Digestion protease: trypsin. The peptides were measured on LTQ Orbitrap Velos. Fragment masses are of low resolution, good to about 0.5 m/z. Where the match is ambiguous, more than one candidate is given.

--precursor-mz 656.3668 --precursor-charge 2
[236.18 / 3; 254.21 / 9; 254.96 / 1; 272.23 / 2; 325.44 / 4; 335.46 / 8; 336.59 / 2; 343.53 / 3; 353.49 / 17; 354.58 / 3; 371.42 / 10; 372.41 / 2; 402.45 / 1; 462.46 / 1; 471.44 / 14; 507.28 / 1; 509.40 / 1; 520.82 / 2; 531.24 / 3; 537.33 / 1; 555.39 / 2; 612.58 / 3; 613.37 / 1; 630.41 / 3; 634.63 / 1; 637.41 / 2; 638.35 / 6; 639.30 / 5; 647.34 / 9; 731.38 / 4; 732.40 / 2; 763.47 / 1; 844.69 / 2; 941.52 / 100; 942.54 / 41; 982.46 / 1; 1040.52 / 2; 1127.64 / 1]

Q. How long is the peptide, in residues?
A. 12 residues in total.

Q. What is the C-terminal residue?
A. Arginine [R].

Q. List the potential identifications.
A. SPSVPITVEVQR
Estimated confidence: 99%
Lower-ranked matches: none in contention

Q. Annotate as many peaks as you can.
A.
- b3-H2O, 254.21
- b3, 272.23
- b4-H2O, 353.49
- b4-H2O 13C, 354.58
- b4, 371.42
- b4 13C, 372.41
- y8(2+), 471.44
- y4, 531.24
- y5, 630.41
- p-H2O(2+), 647.34
- y6, 731.38
- y6 13C, 732.40
- y7, 844.69
- y8, 941.52
- y8 13C, 942.54